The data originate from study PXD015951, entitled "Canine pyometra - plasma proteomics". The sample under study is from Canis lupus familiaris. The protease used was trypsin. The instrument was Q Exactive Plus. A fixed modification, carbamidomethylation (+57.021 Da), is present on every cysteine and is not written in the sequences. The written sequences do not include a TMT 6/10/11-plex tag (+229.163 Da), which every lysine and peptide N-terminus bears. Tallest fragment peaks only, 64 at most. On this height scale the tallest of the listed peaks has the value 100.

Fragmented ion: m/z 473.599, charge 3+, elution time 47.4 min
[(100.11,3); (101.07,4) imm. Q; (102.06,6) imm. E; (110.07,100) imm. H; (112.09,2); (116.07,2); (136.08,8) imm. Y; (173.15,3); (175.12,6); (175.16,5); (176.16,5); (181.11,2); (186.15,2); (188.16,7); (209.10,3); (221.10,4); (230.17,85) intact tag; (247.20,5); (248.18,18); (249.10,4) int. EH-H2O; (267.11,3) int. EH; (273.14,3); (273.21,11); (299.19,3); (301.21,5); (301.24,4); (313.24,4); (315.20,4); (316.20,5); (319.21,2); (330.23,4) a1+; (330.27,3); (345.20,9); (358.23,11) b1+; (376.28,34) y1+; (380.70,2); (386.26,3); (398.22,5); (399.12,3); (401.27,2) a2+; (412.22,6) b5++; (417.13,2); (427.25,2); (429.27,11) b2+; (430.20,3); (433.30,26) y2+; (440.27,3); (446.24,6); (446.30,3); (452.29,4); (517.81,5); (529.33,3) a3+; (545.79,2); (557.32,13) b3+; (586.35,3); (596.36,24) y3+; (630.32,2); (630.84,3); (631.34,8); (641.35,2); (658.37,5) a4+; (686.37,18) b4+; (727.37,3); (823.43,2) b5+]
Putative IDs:
1. QAQEHYGK - 99%
Modified residues: only the fixed ones; Calculated monoisotopic mass: 1417.7720 Da; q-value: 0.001; Precursor neutral mass: 1417.775 Da